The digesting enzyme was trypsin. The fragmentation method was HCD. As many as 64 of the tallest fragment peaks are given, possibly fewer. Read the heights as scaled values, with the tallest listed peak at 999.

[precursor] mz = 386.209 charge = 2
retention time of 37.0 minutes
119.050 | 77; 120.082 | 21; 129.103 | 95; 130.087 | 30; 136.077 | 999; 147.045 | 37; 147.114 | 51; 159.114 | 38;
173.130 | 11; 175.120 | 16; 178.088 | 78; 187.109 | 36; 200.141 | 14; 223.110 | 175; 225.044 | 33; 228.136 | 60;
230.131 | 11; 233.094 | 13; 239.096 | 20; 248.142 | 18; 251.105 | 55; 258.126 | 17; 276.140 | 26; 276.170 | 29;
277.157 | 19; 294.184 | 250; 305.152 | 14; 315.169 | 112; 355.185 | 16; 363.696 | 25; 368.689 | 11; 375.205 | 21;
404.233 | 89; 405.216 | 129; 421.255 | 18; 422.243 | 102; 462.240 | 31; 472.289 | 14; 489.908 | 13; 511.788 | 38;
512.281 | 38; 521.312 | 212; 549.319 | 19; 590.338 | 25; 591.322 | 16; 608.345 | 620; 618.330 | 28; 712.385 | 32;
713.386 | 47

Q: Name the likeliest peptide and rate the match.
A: YSVQFK [99%]

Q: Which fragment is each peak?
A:
mz,ion
120.082,imm. F
129.103,y1-H2O
130.087,y1-NH3
136.077,imm. Y
147.114,y1
159.114,int. SV-CO
187.109,int. SV
200.141,int. VQ-CO
223.110,a2
228.136,int. VQ
233.094,b2-H2O
251.105,b2
276.170,y2-H2O
277.157,y2-NH3
294.184,y2
315.169,int. SVQ
375.205,int. VQF
404.233,y3-H2O
405.216,y3-NH3
422.243,y3
462.240,int. SVQF
521.312,y4
590.338,y5-H2O
591.322,y5-NH3
608.345,y5